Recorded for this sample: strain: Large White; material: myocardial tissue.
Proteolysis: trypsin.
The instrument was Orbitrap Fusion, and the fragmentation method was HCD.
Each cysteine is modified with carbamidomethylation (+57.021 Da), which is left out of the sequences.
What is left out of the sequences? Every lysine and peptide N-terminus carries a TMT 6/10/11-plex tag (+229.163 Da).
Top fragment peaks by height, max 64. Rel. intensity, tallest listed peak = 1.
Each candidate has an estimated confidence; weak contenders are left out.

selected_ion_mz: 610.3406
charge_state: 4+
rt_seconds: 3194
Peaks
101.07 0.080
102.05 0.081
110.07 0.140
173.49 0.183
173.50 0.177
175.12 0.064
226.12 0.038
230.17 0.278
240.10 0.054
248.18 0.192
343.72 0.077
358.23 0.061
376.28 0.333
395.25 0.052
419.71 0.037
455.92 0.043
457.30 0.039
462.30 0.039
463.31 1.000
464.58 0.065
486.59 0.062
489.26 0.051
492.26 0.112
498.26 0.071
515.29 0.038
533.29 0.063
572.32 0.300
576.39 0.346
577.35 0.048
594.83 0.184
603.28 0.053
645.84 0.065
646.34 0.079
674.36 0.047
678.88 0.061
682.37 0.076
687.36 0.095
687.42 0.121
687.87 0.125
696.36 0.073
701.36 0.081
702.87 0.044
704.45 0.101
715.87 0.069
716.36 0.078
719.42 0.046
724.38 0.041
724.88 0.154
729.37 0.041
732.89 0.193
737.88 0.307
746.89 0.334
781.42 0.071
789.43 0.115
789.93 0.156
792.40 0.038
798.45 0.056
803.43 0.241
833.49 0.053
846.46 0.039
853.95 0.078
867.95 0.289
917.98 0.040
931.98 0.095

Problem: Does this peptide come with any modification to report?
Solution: No reportable modification.

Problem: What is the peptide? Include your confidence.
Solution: QVDEHARPQTTLEQLSK
Confidence: firm
Other contenders: none close

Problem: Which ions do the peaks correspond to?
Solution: 101.07 -> imm(Q), 102.05 -> imm(E), 110.07 -> imm(H), 226.12 -> internal PQ, 230.17 -> whole tag, 343.72 -> y4-18^2+, 358.23 -> b1, 376.28 -> y1, 419.71 -> b5^2+, 457.30 -> b2, 463.31 -> y2, 464.58 -> b10^3+, 498.26 -> b11^3+, 533.29 -> b7^2+, 572.32 -> b3, 576.39 -> y3, 645.84 -> b9^2+, 646.34 -> b9^2+ isotope, 678.88 -> y10-17^2+, 687.36 -> b10-18^2+, 687.42 -> y4-17, 696.36 -> b10^2+, 701.36 -> b4, 704.45 -> y4, 737.88 -> b11-18^2+, 746.89 -> b11^2+, 803.43 -> b12^2+, 833.49 -> y5, 867.95 -> b13^2+, 931.98 -> b14^2+

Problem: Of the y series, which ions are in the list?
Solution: y1, y2, y3, y4 and y5.

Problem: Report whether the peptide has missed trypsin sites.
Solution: No.

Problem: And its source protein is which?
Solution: Acetyl-CoA acyltransferase 2 (ACAA2, A0A8D0NUH5), residues 218 to 234.

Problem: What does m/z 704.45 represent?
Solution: The ion y4 accounts for m/z 704.45: the last 4 residues (QLSK), charge 1+.